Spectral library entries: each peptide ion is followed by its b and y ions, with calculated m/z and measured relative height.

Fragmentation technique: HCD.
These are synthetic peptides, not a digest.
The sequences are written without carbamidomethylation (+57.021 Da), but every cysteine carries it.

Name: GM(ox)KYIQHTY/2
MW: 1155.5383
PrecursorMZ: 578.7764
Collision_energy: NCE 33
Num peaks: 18
182.0812 40 y1
205.0641 49 b2
283.1288 80 y2
333.1591 19 b3
369.1862 5 b6^2
420.1878 100 y3
437.7156 36 b7^2
476.7480 48 y7^2
488.2395 31 b8^2
496.2224 31 b4
548.2463 37 y4
550.2657 8 y8^2
609.3065 22 b5
661.3304 60 y5
737.3651 31 b6
824.3937 97 y6
874.4240 23 b7
952.4887 76 y7

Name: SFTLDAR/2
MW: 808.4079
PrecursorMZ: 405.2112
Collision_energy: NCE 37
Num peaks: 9
175.1190 17 y1
235.1077 8 b2
237.6372 1 y4^2
246.1561 100 y2
336.1554 1 b3
361.1830 16 y3
474.2671 9 y4
575.3148 31 y5
722.3832 1 y6

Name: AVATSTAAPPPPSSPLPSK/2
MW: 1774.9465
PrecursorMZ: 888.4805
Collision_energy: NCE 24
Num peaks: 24
147.1128 2 y1
171.1128 1 b2
234.1448 1 y2
242.1499 2 b3
331.1976 15 y3
343.1976 3 b4
430.2296 2 b5
531.2773 3 b6
541.3344 7 y5
552.3084 4 y11^2
602.3144 9 b7
673.3515 11 b8
770.4043 36 b9
812.4512 3 y8
867.4570 4 b10
909.5040 11 y9
1006.5568 100 y10
1103.6095 68 y11
1174.6466 8 y12
1235.6266 1 b14
1245.6837 3 y13
1346.7314 1 y14
1433.7634 1 y15
1445.7634 2 b16

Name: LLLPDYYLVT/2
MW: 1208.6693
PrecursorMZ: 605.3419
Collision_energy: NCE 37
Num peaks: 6
120.0655 77 y1
219.1339 41 y2
227.1754 100 b2
340.2595 17 b3
715.4025 25 b6
878.4658 30 b7

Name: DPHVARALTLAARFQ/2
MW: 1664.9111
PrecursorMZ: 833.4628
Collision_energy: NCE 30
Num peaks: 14
147.0764 2 y1
294.1448 1 y2
350.1459 1 b3
521.2831 1 y4
592.3202 1 y5
686.8940 1 b13^2
705.4042 1 y6
727.4230 2 y13^2
760.4282 1 b14^2
775.9493 100 y14^2
806.4519 1 y7
919.5359 1 y8
990.5731 1 y9
1146.6742 1 y10

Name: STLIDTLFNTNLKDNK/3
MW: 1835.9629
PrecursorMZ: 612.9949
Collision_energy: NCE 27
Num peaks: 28
147.1128 4 y1
189.0870 25 b2
261.1557 18 y2
302.1711 19 b3
376.1827 6 y3
415.2551 7 b4
416.7298 1 y7^2
473.7513 2 y8^2
504.2776 5 y4
530.2820 1 b5
547.2855 16 y9^2
603.8275 12 y10^2
617.3617 3 y5
631.3297 1 b6
654.3513 25 y11^2
711.8648 100 y12^2
731.4010 3 b13^2
731.4046 3 y6
744.4138 1 b7
768.4069 78 y13^2
824.9489 49 y14^2
832.4523 5 y7
875.4727 1 y15^2
946.4952 11 y8
1093.5636 13 y9
1206.6477 2 y10
1307.6954 1 y11
1422.7223 1 y12

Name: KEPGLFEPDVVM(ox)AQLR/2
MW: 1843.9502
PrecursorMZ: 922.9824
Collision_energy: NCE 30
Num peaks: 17
175.1190 3 y1
258.1448 6 b2
412.2191 3 b4
487.2987 2 y4
522.7789 3 y9^2
525.3031 11 b5
634.3341 2 y5
672.3715 6 b6
733.4025 7 y6
794.4136 100 y14^2
801.4141 15 b7
832.4709 11 y7
947.4979 3 y8
1044.5507 80 y9
1173.5933 22 y10
1320.6616 22 y11
1587.8199 9 y14

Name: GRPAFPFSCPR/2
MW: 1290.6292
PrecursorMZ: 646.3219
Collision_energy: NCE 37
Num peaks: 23
175.1190 32 y1
214.1299 52 b2
272.1717 17 y2
311.1826 14 b3
313.6741 9 b6^2
382.1814 8 y6^2
382.2197 4 b4
387.2083 2 b7^2
430.7243 3 b8^2
432.2024 5 y3
455.7156 4 y7^2
519.2344 7 y4
529.2881 24 b5
539.7606 3 y9^2
617.8111 3 y10^2
666.3028 7 y5
763.3556 73 y6
773.4093 6 b7
860.4413 8 b8
910.4240 19 y7
981.4611 13 y8
1020.4720 9 b9
1078.5139 100 y9

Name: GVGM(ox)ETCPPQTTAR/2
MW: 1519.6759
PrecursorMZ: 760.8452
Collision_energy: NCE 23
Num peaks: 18
175.1190 6 y1
214.1186 3 b3
246.1561 6 y2
347.2037 6 y3
361.1540 9 b4
448.2514 9 y4
490.1966 7 b5
576.3100 2 y5
654.2896 5 y11^2
673.3628 7 y6
682.8003 15 y12^2
732.3345 2 y13^2
751.2750 29 b7
770.4155 100 y7
930.4462 25 y8
1031.4939 15 y9
1073.4391 3 b10
1160.5365 10 y10

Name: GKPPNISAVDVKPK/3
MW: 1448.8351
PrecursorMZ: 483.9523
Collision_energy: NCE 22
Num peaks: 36
147.1128 1 y1
186.1237 28 b2
236.1681 3 y4^2
244.1656 3 y2
247.6397 1 b5^2
283.1765 1 b3
293.6816 2 y5^2
304.1818 1 b6^2
343.2158 5 y6^2
347.6978 3 b7^2
372.2605 1 y3
378.7343 2 y7^2
380.2292 1 b4
383.2163 3 b8^2
422.2504 33 y8^2
432.7505 2 b9^2
471.3289 4 y4
478.7924 1 y9^2
490.2640 1 b10^2
494.2722 3 b5
535.8138 1 y10^2
539.7982 1 b11^2
584.3402 4 y11^2
586.3559 10 y5
603.8457 1 b12^2
607.3562 3 b6
632.8666 100 y12^2
685.4243 5 y6
694.3882 1 b7
756.4614 4 y7
765.4254 3 b8
843.4935 2 y8
864.4938 1 b9
956.5775 1 y9
979.5208 1 b10
1078.5891 1 b11